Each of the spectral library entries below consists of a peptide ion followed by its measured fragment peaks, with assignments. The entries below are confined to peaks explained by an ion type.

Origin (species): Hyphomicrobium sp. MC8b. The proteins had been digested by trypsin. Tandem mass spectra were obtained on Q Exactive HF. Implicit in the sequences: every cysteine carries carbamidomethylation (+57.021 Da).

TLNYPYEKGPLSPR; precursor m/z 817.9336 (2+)
136.075	48	immonium Y
175.118	85	y1
187.144	419	a2
215.140	284	b2
272.171	70	y2
329.182	269	b3
359.204	45	y3
390.165	62	internal PYE
569.340	45	y5
572.315	86	y10++
626.358	290	y6
754.455	235	y7
1046.555	160	y9
1143.612	999	y10
1306.674	61	y11
1420.707	77	y12
How sure: very strong

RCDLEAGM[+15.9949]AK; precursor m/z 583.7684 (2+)
84.081	634	immonium K-NH3
129.102	918	y1-H2O
130.086	414	y1-NH3
147.112	659	y1
200.139	103	y2-H2O
218.150	578	y2
301.186	107	y3-CH4SO
358.208	75	y4-CH4SO
401.674	83	b7++
429.245	94	y5-CH4SO
432.167	403	b3
545.251	95	b4
551.768	999	prec-CH4SO++
674.293	552	b5
745.325	148	b6
802.349	798	b7
885.387	441	b8-CH4SO
949.382	83	b8
956.425	113	b9-CH4SO
How sure: very strong

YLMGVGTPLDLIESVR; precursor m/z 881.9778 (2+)
129.102	70	internal GV-CO
136.075	515	immonium Y
157.097	61	internal GV
175.119	198	y1
189.069	117	internal MG
245.131	60	internal LM
249.159	517	a2
277.154	313	b2
288.138	98	internal MGV
302.151	57	internal LMG
326.170	81	internal PLD
361.217	140	y3
439.252	61	internal PLDL
490.262	72	y4
603.342	62	y5
716.430	383	y6
831.458	108	y7
944.534	64	y8
1041.592	999	y9
1142.634	114	y10
1181.654	117	y11-H2O
1182.643	74	y11-NH3
1199.661	914	y11
1298.745	90	y12
1355.745	354	y13
1486.787	184	y14
How sure: very strong

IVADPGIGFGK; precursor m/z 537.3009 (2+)
84.081	66	immonium K-NH3
86.097	999	immonium L/I
120.081	98	immonium F
129.102	118	y1-H2O
143.118	180	internal VA-CO
147.112	75	y1
155.081	82	internal PG
171.113	158	internal VA
185.165	595	a2
186.125	39	y2-H2O
204.135	77	y2
213.160	149	b2
325.187	33	internal PGIG
341.146	35	internal ADPG
351.202	62	y3
408.224	186	y4
472.256	39	internal PGIGF
521.308	51	y5
578.332	56	y6
675.383	398	y7
How sure: very strong